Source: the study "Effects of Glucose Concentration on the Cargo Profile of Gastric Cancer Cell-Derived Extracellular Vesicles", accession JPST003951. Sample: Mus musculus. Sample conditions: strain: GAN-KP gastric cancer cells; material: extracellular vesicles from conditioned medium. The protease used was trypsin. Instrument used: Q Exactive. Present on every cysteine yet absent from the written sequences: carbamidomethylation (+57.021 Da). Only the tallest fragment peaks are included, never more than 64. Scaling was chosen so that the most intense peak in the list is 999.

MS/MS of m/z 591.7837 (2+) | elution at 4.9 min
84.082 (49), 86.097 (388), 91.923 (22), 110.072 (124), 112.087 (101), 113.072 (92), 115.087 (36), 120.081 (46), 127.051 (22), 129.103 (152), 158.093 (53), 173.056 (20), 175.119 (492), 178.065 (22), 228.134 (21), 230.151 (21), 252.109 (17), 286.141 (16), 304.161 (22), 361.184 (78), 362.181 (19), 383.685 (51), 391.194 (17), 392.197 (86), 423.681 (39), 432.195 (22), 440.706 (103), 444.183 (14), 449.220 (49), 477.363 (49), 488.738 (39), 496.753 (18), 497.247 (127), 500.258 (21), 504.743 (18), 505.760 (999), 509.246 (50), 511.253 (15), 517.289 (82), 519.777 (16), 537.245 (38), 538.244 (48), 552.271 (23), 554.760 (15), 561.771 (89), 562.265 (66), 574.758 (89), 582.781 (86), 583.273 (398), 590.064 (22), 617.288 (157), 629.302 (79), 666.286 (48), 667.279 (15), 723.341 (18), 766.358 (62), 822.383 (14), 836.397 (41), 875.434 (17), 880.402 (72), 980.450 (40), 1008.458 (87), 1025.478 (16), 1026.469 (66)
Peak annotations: 175.119 (y1 +R) | 304.161 (y2 +E) | 361.184 (y3 +G) | 517.289 (y4 +R) | 392.197 (y6 2+ +HE) | 449.220 (y7 2+ +N) | 505.760 (y8 2+ +I) | 173.056 (b2 +GD) | 286.141 (b3 +I) | 537.245 (b5 +NH) | 666.286 (b6 +E) | 822.383 (b7 +R) | 1008.458 (b9 +GE) | 158.093 (y1-NH3) | 500.258 (y4-NH3) | 629.302 (y5-NH3) | 766.358 (y6-NH3) | 383.685 (y6-NH3 2+) | 880.402 (y7-NH3) | 440.706 (y7-NH3 2+) | 496.753 (y8-H2O 2+) | 497.247 (y8-NH3 2+) | 554.760 (y9-NH3 2+) | 509.246 (a5) | 582.781 (p-H2O 2+) | 583.273 (p-NH3 2+) | 228.134 (int IN) | 252.109 (int NH) | 86.097 (imm. L/I) | 110.072 (imm. H) | 112.087 (imm. R-NH3)
Match: GDINHERGER (0.99)
Mods: none
Formula: C46H75N19O18
Theoretical neutral mass: 1181.5537 Da
Precursor error: -0.8 ppm
Intensity explained: 73%
Bond coverage: 8 of 9
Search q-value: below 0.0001
Protein match: Sodium/potassium-transporting ATPase subunit beta-1 (Atp1b1, P14094)
Location: 137-146
Protein's organism: Mus musculus
Neutral mass: 1181.553 Da
Residues whose order the peaks leave open: G1-D2